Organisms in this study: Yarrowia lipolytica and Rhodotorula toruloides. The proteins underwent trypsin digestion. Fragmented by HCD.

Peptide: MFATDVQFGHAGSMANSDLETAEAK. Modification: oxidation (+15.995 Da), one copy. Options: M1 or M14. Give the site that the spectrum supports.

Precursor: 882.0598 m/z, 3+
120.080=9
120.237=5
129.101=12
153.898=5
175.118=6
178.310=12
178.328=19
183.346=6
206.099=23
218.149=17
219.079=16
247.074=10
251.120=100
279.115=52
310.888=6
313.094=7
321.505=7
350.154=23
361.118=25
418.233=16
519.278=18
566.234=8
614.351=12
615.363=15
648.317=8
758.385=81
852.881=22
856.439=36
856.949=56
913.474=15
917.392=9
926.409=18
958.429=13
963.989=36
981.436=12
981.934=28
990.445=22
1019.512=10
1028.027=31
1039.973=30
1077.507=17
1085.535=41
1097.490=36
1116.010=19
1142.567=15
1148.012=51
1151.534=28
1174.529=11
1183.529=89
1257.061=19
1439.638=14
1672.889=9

A fit to b2 at 279.115, y22++ at 1148.012 and y23++ at 1183.529 is obtained with M14 and not with M1. The modification sits at M14, so the peptide is MFATDVQFGHAGSM(+15.99)ANSDLETAEAK.

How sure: confident
Ions assigned: imm(F) at 120.080, y1-H2O at 129.101, y2 at 218.149, internal-M(+15.99)A at 219.079, a2 at 251.120, b2 at 279.115, b3 at 350.154, y4 at 418.233, y5 at 519.278, b5 at 566.234, y6 at 648.317, y17++ at 852.881, y18-H2O++ at 917.392, y18++ at 926.409, y19-H2O++ at 981.436, y19-NH3++ at 981.934, y19++ at 990.445, y20++ at 1039.973, y10 at 1077.507, y21++ at 1097.490, y22-CH4SO++ at 1116.010, y22++ at 1148.012, y23-CH4SO++ at 1151.534, y23-H2O++ at 1174.529, y23++ at 1183.529, y24++ at 1257.061, y14 at 1439.638